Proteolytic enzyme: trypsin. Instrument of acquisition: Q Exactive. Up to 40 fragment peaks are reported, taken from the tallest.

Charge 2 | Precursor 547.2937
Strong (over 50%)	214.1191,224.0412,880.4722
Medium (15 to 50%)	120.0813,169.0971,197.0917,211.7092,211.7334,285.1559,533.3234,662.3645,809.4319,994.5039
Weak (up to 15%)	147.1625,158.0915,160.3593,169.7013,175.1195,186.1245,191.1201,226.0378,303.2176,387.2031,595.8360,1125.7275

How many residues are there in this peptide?
9 residues.

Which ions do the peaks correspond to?
303.2176: y2 +RK | 533.3234: y4 +MV | 662.3645: y5 +E | 809.4319: y6 +F | 880.4722: y7 +A | 994.5039: y8 +N | 214.1191: b2 +VN | 285.1559: b3 +A | 197.0917: b2-NH3 | 186.1245: a2 | 120.0813: imm F

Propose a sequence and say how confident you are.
{"VNAFEMVRK": "99%"}

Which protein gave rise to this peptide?
Bacilliredoxin reductase Bdr (bdr, P50736), residues 91 to 99.

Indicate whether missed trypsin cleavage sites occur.
missed=1; after R8.

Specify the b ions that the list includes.
b2 and b3.